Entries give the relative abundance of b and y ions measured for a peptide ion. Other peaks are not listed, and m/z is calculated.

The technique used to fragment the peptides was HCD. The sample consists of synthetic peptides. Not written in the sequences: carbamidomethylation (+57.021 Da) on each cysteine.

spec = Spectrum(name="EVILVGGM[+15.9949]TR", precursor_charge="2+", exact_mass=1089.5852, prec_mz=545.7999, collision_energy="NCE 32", moz=[175.119,229.118,276.167,318.660,342.202,455.286,480.223,537.245,636.313,749.397,862.482], RelativeIntensity=[70,600,20,30,410,120,90,1000,780,430,170], ion=["y1","b2","y2","y6^2+","b3","b4","y4","y5","y6","y7","y8"])

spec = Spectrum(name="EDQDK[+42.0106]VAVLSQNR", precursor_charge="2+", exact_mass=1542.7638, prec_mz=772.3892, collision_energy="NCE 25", moz=[175.119,289.162,373.135,417.220,488.162,504.252,617.337,650.354,658.268,716.405,757.336,787.442,828.373,886.510,927.442,1040.526,1056.616,1127.558,1171.643], RelativeIntensity=[20,60,30,90,40,470,640,80,150,380,160,1000,130,420,140,80,100,10,130], ion=["y1","y2","b3","y3","b4","y4","y5","y11^2+","b5","y6","b6","y7","b7","y8","b8","b9","y9","b10","y10"])

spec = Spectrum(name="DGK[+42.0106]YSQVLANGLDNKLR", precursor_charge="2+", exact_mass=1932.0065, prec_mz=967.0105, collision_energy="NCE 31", moz=[175.119,288.203,343.161,506.225,530.341,714.402,721.315,795.934,815.473,820.384,909.497,929.516,1000.553,1113.637,1212.706,1340.765,1427.797,1590.860], RelativeIntensity=[160,30,1000,120,260,50,110,50,210,60,50,350,550,690,380,190,400,130], ion=["y1","y2","b3","b4","y4","y13^2+","b6","y14^2+","y7","b7","y16^2+","y8","y9","y10","y11","y12","y13","y14"])

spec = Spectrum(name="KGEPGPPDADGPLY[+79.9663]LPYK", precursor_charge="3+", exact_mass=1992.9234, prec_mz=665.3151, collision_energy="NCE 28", moz=[147.113,186.124,283.650,310.176,315.166,407.229,469.241,487.243,515.754,520.313,559.759,566.293,666.300,763.343,778.373,840.389,849.410,876.427,964.437,973.479,1021.458,1030.501,1145.528,1216.565], RelativeIntensity=[190,20,50,40,550,440,390,1000,330,290,60,260,280,940,370,130,230,520,350,460,530,230,130,50], ion=["y1","b2","b6^2+","y2","b3","y3","b5","y7^2+","y8^2+","y4","b12^2+","b6","y11^2+","y5","b8","y15^2+","b9","y6","b10","y7","b11","y8","y9","y10"])

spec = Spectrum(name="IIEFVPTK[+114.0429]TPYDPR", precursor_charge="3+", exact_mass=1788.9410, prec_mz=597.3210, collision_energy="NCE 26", moz=[175.119,227.175,272.172,324.161,356.218,374.685,387.199,495.754,503.286,546.278,550.262,594.804,602.355,644.338,647.315,717.872,748.362,782.394,838.936,990.500,1091.548,1188.601,1287.669], RelativeIntensity=[30,290,550,100,130,30,20,20,120,20,30,1000,80,160,430,40,170,190,70,20,20,190,10], ion=["y1","b2","y2","y5^2+","b3","y6^2+","y3","y7^2+","b4","y8^2+","y4","y9^2+","b5","y10^2+","y5","y11^2+","y6","y12^2+","y13^2+","y7","y8","y9","y10"])

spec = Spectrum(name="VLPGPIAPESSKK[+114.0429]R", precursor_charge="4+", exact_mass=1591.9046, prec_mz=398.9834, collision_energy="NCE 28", moz=[175.119,213.160,315.842,316.696,360.212,367.234,409.567,417.257,424.733,460.925,464.287,473.259,508.778,545.352,565.320,577.371,613.846,632.384,642.357,719.416,848.458,945.511,1016.548], RelativeIntensity=[20,120,190,10,80,140,150,30,80,170,140,1000,430,20,60,80,90,40,130,160,70,100,20], ion=["y1","b2","y7^3+","y4^2+","y5^2+","b4","y10^3+","y2","y6^2+","y12^3+","b5","y7^2+","y8^2+","y3","y9^2+","b6","y10^2+","y4","y11^2+","y5","y6","y7","y8"])

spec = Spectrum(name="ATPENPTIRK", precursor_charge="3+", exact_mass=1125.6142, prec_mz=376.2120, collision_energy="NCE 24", moz=[173.092,307.703,364.724,416.298,429.246,477.772,517.346,528.296,614.398,728.441,857.484], RelativeIntensity=[160,20,40,30,30,1000,10,20,130,150,60], ion=["b2","y5^2+","y6^2+","y3","y7^2+","y8^2+","y4","y9^2+","y5","y6","y7"])

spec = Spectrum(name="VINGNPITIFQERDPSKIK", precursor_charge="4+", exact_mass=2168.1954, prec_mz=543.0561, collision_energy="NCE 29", moz=[147.113,213.160,260.197,327.203,384.224,454.258,486.777,498.267,550.807,557.986,572.377,595.320,624.341,680.883,708.404,731.407,787.949,836.475], RelativeIntensity=[98,109,54,22,11,11,22,315,33,76,174,130,207,141,33,1000,22,141], ion=["y1","b2","y2","b3","b4","y11^3+","y8^2+","b5","y9^2+","y14^3+","y5","b6","y10^2+","y11^2+","b7","y12^2+","y13^2+","y14^2+"])

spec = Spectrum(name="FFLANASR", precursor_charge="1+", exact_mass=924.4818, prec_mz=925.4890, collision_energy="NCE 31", moz=[175.119,262.151,295.144,333.188,408.228,447.231,479.265,518.268,593.308,664.345], RelativeIntensity=[960,120,1000,120,740,150,250,90,120,270], ion=["y1","y2","b2","y3","b3","y4","b4","y5","b5","b6"])

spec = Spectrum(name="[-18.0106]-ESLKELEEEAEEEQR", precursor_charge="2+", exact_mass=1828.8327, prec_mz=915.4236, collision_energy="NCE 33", moz=[175.119,303.178,432.220,440.250,561.263,569.293,682.377,690.305,759.850,761.342,811.420,890.385,940.462,1019.428,1148.470,1261.554,1269.584,1390.597,1518.692], RelativeIntensity=[450,350,190,150,300,800,220,210,180,530,90,440,50,750,960,1000,60,770,80], ion=["y1","y2","y3","b4","y4","b5","b6","y5","y12^2+","y6","b7","y7","b8","y8","y9","y10","b11","y11","y12"])

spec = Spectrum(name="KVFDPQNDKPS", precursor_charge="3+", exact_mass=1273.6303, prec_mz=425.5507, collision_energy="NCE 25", moz=[106.050,203.103,228.171,280.637,294.163,331.198,375.239,393.193,446.225,450.707,490.266,560.267,587.319,688.326,715.377], RelativeIntensity=[20,200,50,20,30,80,100,260,130,20,1000,470,40,30,60], ion=["y1","y2","b2","y5^2+","b5^2+","y3","b3","y7^2+","y4","y8^2+","b4","y5","b5","y6","b6"])

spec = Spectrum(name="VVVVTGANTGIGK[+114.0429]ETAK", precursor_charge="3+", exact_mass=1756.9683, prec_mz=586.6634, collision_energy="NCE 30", moz=[147.113,199.144,218.150,298.213,319.198,397.281,448.240,509.780,566.801,602.320,630.831,681.355,690.378,730.889,747.400,780.423,841.478,860.484,917.505,1018.553,1132.596,1203.633,1260.654,1361.702], RelativeIntensity=[200,1000,60,260,60,30,100,30,60,60,130,460,60,170,510,140,30,110,310,190,120,50,70,70], ion=["y1","b2","y2","b3","y3","b4","y4","y9^2+","y10^2+","y11^2+","y12^2+","y13^2+","y5","y14^2+","y6","y15^2+","b9","y7","y8","y9","y10","y11","y12","y13"])

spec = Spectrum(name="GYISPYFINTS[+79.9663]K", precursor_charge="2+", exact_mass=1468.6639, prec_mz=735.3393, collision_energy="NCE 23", moz=[147.113,221.092,334.176,421.208,518.261,525.239,529.202,568.755,625.297,642.286,681.324,706.828,789.354,828.393,941.477,952.418,1049.470,1136.502,1249.586], RelativeIntensity=[80,280,460,510,30,250,80,260,190,100,50,80,100,50,50,90,1000,810,120], ion=["y1","b2","b3","b4","b5","y8^2+","y4","y9^2+","y10^2+","y5","b6","y11^2+","y6","b7","b8","y7","y8","y9","y10"])